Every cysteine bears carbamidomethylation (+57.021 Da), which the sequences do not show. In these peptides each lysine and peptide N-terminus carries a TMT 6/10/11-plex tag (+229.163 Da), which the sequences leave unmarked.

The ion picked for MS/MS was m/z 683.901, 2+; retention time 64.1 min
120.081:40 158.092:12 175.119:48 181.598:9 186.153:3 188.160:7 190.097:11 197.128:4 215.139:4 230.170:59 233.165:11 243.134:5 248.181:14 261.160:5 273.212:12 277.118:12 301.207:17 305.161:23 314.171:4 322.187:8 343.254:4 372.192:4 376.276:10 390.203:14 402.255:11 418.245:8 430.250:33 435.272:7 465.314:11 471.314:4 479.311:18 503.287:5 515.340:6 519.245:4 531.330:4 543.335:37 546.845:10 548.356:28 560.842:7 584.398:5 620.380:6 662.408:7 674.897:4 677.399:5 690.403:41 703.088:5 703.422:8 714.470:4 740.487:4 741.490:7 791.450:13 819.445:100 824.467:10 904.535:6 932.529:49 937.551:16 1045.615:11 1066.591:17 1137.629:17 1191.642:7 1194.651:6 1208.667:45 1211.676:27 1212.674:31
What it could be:
1. AELFELLFR, 50%
2. AEIFEIIFR, 50%
Annotation under the best match: 120.081 [immonium F]; 158.092 [y1-NH3+]; 175.119 [y1+]; 215.139 [int(EL-CO)]; 230.170 [whole tag]; 233.165 [int(LF-CO)]; 243.134 [int(EL)]; 261.160 [int(LF)]; 273.212 [a1+]; 277.118 [int(FE)]; 301.207 [b1+]; 305.161 [y2-NH3+]; 322.187 [y2+]; 372.192 [int(ELF-H2O)]; 390.203 [int(ELF)]; 402.255 [a2+]; 418.245 [y3-NH3+]; 430.250 [b2+]; 435.272 [y3+]; 503.287 [int(LFEL)]; 515.340 [a3+]; 519.245 [int(ELFE)]; 531.330 [y4-NH3+]; 543.335 [b3+]; 548.356 [y4+]; 662.408 [a4+]; 674.897 [prec-H2O++]; 677.399 [y5+]; 690.403 [b4+]; 791.450 [a5+]; 819.445 [b5+]; 824.467 [y6+]; 904.535 [a6+]; 932.529 [b6+]; 937.551 [y7+]; 1045.615 [b7+]; 1066.591 [y8+]

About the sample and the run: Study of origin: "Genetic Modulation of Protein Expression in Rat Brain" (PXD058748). Sample: Rattus norvegicus. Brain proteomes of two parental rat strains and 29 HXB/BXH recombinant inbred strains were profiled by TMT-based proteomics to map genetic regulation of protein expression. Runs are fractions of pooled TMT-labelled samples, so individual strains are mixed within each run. Sample conditions: material: whole brain. Protein cleavage by trypsin. MS instrument: Orbitrap Fusion | fragmentation: HCD.